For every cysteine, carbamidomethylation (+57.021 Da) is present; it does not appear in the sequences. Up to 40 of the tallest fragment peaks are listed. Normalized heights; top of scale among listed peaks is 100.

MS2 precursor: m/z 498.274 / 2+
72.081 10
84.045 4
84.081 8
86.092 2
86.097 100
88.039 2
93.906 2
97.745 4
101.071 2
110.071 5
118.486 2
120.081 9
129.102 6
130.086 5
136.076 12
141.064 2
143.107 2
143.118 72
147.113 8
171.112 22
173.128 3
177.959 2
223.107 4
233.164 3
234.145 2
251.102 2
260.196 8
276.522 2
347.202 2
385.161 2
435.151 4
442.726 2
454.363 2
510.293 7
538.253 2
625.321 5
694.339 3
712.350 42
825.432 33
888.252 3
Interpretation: GLLSDSYLK
Reliability: 99%
PTMs: none | Formula: C45H74N10O15 | Calculated monoisotopic mass: 994.5335 Da | Matched intensity: 82% | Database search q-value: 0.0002 | Source protein: Glutathione hydrolase proenzyme (SAMN05444388_11428, A0A1M5UKB5) | Location: 331-339 | Precursor neutral mass: 994.533 Da | Order not shown by the fragments: G1-L2, S6-Y7
Assignments: 147.113 is y1, 260.196 is y2, 510.293 is y4, 625.321 is y5, 712.350 is y6, 825.432 is y7, 171.112 is b2, 129.102 is y1-H2O, 130.086 is y1-NH3, 694.339 is y6-H2O, 143.118 is a2, 223.107 is int(SY-CO), 251.102 is int(SY), 84.081 is Imm-K-NH3, 86.097 is Imm-L/I, 88.039 is Imm-D, 136.076 is Imm-Y

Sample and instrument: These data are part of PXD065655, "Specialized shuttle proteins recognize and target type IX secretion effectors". Organism of origin: Flavobacterium johnsoniae. The protein sample was treated with trypsin for digestion. Spectra were acquired on Q Exactive Plus. Charge deconvolution was applied to those fragments whose charge was readable.